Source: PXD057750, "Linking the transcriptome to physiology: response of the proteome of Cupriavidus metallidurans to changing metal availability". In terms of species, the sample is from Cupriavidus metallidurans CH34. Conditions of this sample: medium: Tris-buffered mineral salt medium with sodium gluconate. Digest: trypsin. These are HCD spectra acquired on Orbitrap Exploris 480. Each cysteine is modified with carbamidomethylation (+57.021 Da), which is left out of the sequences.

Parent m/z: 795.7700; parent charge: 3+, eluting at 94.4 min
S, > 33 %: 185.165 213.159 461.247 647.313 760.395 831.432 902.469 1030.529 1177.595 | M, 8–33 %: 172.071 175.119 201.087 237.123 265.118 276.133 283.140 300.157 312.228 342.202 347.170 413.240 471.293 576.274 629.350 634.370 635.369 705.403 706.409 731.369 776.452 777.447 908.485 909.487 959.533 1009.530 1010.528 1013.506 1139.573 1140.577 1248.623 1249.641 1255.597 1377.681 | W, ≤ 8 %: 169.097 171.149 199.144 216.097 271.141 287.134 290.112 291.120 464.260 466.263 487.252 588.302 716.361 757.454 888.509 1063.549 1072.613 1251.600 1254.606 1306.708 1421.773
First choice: VLVVGNPANTNAYIAMKSAPNLK
Posterior probability: 0.99
Modifications: none; Molecular formula: C106H177N29O31S; Calculated mass: 2384.2886 Da; Precursor mass error: -0.2 ppm; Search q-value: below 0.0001; Species: Cupriavidus metallidurans; Measured neutral mass: 2384.288 Da; Stretches of unproven order: V1-L2, V4-N6, P7-N11, A12-Y13, S18-A19, P20-N21, L22-K23
Assignments: 185.165 [a2], 213.159 [b2], 271.141 [internal VGN], 283.140 [internal NPA], 287.134 [internal ANT], 312.228 [b3], 471.293 [y4], 629.350 [y6], 757.454 [y7], 888.509 [y8], 902.469 [y17(2+)], 959.533 [y9], 1063.549 [b21(2+)], 1072.613 [y10], 1306.708 [y12]